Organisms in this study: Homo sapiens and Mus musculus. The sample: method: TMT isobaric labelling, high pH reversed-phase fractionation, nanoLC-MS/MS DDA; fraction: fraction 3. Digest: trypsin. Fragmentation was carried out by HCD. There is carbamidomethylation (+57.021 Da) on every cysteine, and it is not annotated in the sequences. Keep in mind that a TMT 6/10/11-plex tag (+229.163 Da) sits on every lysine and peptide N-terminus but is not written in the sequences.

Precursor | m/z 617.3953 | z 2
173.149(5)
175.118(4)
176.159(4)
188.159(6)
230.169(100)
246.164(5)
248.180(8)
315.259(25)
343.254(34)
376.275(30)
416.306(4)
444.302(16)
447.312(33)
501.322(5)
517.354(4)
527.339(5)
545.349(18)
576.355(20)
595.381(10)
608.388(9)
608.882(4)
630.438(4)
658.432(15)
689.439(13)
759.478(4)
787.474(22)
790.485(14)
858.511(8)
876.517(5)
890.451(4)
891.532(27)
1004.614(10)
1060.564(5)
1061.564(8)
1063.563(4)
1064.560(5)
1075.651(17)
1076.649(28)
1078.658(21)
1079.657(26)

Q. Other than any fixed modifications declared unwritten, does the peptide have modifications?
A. None to report.

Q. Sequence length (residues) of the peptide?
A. Residues: 7.

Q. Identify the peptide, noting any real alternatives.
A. LTTLEAK
Chance of being right: 0.85
Other candidates: LTTIEAK, probability 0.15
Leucine and isoleucine cannot be told apart here.

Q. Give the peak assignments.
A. 376.275 is y1, 447.312 is y2, 576.355 is y3, 689.439 is y4, 790.485 is y5, 891.532 is y6, 343.254 is b1, 444.302 is b2, 545.349 is b3, 658.432 is b4, 787.474 is b5, 858.511 is b6, 527.339 is b3-H2O, 315.259 is a1, 416.306 is a2, 517.354 is a3, 630.438 is a4, 759.478 is a5, 608.388 is prec-H2O²⁺, 608.882 is prec-NH3²⁺, 230.169 is tag ion

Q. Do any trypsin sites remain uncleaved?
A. Count: 0.

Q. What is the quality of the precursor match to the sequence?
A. The m/z calculates to 617.3946, so the error is +1.2 ppm.

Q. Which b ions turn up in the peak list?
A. b1, b2, b3, b4, b5 and b6.

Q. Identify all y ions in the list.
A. y1, y2, y3, y4, y5 and y6.